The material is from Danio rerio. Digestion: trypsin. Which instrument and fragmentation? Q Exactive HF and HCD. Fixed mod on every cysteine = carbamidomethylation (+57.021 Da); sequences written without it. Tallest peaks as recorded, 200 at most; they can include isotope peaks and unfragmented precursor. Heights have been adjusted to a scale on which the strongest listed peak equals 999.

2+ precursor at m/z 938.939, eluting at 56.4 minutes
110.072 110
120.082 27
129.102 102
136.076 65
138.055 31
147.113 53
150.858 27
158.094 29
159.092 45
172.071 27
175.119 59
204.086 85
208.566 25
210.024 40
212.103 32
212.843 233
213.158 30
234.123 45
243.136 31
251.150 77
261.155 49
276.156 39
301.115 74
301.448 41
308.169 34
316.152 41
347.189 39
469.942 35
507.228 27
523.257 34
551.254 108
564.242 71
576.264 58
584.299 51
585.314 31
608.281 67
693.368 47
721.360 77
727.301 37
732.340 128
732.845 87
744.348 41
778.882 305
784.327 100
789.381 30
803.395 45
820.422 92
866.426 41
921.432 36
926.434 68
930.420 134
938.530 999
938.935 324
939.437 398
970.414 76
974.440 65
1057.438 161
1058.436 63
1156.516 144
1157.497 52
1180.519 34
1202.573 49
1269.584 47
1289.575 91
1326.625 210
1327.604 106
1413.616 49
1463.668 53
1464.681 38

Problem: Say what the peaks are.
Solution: y(1) (147.113), y(2) (276.156), y(3) (347.189), y(4) (507.228), y(5) (564.242), y(6) (727.301), y(7) (784.327), y(8) (970.414), y(9) (1057.438), y(10) (1156.516), y(11) (1269.584), y(12) (1326.625), y(13) (1463.668), y(13)++ (732.340), b(2) (172.071), b(3) (301.115), b(5) (551.254), b(6) (608.281), b(7) (721.360), b(8) (820.422), y(1)-H2O (129.102), b(8)-NH3 (803.395), a(7) (693.368), prec-NH3++ (930.420), prec++ (938.935), internal-IV (213.158), internal-EL (243.136), internal-LH (251.150), internal-LHG (308.169), imm(H) (110.072), imm(Y) (136.076), imm(W) (159.092), y(13)++ iso1 (732.845), prec++ iso1 (939.437), y(9) iso1 (1058.436), y(13) iso1 (1464.681)

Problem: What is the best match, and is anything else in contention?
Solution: NGELHGIVSWGYGCAEK [high]

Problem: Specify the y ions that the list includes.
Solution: y1, y2, y3, y4, y5, y6, y7, y8, y9, y10, y11, y12 and y13.

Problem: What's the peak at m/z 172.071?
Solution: Ion b(2) is the peak at m/z 172.071: the first 2 residues (NG), charge 1+.

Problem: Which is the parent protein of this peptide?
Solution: trypsin (prss59.1, F1R894), residues 203 to 219.

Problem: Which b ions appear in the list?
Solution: b2, b3, b5, b6, b7 and b8.